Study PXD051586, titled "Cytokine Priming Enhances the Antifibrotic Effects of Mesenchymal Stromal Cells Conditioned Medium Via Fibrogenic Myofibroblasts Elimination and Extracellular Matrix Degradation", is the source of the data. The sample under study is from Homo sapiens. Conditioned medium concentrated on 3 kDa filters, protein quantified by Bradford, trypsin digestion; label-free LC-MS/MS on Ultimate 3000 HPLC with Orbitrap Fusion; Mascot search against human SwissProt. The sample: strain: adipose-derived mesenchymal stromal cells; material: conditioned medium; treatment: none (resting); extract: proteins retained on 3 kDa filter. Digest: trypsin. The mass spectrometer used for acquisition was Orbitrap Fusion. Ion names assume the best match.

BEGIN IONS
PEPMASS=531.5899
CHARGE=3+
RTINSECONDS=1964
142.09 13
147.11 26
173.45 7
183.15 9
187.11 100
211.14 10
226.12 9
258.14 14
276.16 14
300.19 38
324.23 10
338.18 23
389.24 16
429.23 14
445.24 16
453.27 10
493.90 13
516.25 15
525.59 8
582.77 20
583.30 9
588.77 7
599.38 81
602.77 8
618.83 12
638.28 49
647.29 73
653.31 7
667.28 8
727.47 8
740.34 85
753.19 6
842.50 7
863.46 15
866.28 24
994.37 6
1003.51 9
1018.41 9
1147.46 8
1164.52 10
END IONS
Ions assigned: y1 = 147.11 | y2 = 276.16 | y3 = 389.24 | y5 = 599.38 | y6 = 727.47 | y7 = 842.50 | y8 = 1003.51 | y9 = 1164.52 | y9²⁺ = 582.77 | y10²⁺ = 647.29 | y11²⁺ = 740.34 | y11³⁺ = 493.90 | b2 = 300.19 | b3 = 429.23 | b6 = 866.28 | b7 = 994.37 | b9²⁺ = 602.77 | y2-H2O = 258.14 | y10-H2O²⁺ = 638.28 | b2-NH3²⁺ = 142.09 | precursor-H2O³⁺ = 525.59 | internal PL-CO = 183.15 | internal PL = 211.14 | internal PLL = 324.23 | internal PLLE = 453.27
Shortlist: {"LK[Carboxymethyl]EC[Carboxymethyl]C[Carboxymethyl]DKPLLEK": 0.75, "something else": 0.25}
Precursor neutral mass: 1591.748 Da